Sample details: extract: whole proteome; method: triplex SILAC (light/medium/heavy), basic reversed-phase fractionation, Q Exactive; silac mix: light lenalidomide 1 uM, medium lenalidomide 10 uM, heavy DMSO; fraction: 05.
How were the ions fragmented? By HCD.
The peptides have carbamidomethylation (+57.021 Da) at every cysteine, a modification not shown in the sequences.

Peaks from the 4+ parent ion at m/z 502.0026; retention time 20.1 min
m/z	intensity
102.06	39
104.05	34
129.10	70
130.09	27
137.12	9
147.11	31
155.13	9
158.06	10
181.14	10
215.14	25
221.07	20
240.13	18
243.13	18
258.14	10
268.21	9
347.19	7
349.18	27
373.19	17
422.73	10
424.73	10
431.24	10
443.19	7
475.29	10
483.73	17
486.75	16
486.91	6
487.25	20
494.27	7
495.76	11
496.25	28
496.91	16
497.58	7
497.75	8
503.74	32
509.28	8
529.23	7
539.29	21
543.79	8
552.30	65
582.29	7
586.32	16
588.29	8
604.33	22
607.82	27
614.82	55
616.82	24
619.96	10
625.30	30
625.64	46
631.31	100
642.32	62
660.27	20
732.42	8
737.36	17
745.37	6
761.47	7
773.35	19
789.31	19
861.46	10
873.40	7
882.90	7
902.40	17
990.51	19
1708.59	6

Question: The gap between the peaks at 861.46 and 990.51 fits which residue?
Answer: Observed difference: 129.05. Matching residue: glutamate (E). Residue mass: 129.04.

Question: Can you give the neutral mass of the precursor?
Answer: Computed: 2003.981 Da. Method: (m/z − 1.00728) × 4.

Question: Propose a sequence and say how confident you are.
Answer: IERENMELEEKEKAEK [99%]

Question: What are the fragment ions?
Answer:
m/z 102.06: imm. E
m/z 104.05: imm. M
m/z 129.10: y1-H2O
m/z 130.09: y1-NH3
m/z 147.11: y1
m/z 215.14: a2
m/z 243.13: b2
m/z 258.14: y2-H2O
m/z 347.19: y3
m/z 422.73: y7-NH3++
m/z 431.24: y7++
m/z 443.19: b7-NH3++
m/z 475.29: y4
m/z 486.75: y8-H2O++
m/z 495.76: y8++
m/z 497.75: prec-NH3++++
m/z 529.23: internal EREN
m/z 543.79: y9-NH3++
m/z 552.30: y9++
m/z 586.32: y5-H2O
m/z 588.29: y14+++
m/z 604.33: y5
m/z 607.82: y10-H2O++
m/z 616.82: y10++
m/z 625.30: b5-NH3
m/z 631.31: y15+++
m/z 642.32: b5
m/z 732.42: y6
m/z 745.37: a6
m/z 773.35: b6
m/z 861.46: y7
m/z 902.40: b7
m/z 990.51: y8

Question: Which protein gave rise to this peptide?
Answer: SWI/SNF-related matrix-associated actin-dependent regulator of chromatin subfamily A member 5 (SMARCA5, O60264), residues 1008 to 1023.

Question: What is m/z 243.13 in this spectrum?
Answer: The peak at m/z 243.13 is assigned to b2, which represents the first 2 residues (IE), charge 1+.

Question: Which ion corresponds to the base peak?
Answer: m/z 631.31 = y15+++; the last 15 residues (ERENMELEEKEKAEK), charge 3+.